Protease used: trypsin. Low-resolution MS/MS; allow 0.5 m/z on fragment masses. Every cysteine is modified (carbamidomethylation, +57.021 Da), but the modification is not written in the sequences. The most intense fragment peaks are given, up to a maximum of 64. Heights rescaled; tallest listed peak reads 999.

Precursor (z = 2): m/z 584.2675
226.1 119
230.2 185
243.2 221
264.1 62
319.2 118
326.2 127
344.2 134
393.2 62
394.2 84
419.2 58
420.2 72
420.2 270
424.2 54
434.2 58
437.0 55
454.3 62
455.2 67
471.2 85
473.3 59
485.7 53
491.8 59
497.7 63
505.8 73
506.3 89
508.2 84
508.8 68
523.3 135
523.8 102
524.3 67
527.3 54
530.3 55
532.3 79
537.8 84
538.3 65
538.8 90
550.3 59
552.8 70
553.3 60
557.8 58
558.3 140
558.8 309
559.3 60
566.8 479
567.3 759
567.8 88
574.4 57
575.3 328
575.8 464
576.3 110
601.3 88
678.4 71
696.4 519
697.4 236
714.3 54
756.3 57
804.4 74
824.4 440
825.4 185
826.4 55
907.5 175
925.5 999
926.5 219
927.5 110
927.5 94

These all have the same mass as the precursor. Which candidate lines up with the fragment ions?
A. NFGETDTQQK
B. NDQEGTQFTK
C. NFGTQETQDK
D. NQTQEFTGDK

Which one? D, NQTQEFTGDK.

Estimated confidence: very strong
Annotation:
925.5 y8
567.3 y5
696.4 y6
824.4 y7
575.3 p-H2O++
420.2 y4
697.4 y6 iso1
243.2 b2
926.5 y8 iso1
825.4 y7 iso1
907.5 y8-H2O
344.2 b3
326.2 b3-H2O
226.1 b2-NH3
319.2 y3
601.3 b5
678.4 y6-H2O
455.2 b4-NH3
454.3 b4-H2O
550.3 y5-NH3
527.3 y9++